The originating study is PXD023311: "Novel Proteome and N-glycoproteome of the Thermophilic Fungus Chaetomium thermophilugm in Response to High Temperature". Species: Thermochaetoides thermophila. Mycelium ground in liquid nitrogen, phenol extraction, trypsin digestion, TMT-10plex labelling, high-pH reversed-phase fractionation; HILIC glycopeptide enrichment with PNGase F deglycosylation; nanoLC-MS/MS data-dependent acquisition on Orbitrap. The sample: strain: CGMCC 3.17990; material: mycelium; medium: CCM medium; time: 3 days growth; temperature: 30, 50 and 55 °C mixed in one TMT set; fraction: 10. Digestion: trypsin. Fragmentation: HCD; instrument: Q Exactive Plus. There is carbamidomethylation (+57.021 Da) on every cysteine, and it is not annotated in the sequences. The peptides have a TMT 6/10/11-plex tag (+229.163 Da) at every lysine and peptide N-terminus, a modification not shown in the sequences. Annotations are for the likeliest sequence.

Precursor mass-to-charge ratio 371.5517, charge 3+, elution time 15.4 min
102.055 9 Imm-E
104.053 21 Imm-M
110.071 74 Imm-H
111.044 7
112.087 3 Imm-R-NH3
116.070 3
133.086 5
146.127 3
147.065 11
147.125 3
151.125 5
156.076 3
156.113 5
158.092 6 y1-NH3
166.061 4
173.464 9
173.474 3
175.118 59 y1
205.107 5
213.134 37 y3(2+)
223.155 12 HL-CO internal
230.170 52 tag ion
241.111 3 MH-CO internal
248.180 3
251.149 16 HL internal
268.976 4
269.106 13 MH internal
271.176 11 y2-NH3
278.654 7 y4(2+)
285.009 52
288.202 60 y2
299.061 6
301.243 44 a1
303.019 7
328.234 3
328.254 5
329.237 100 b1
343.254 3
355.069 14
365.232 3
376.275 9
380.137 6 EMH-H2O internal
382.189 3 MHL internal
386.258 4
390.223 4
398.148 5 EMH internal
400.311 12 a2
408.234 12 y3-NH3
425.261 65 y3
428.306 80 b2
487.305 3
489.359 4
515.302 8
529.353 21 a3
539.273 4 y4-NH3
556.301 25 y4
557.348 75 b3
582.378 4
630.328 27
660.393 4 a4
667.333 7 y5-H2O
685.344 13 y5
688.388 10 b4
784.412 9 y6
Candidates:
1) VVEMHLR	99%
Mods: only the fixed ones
Elemental formula: C46[13C]4H86N13[15N]O12S
Monoisotopic mass: 1111.6375 Da
Precursor mass error: -3.8 ppm
Matched intensity: 79%
Backbone bonds with an ion: 6 of 6
From protein: Uncharacterized protein (CTHT_0039200, G0S3X3)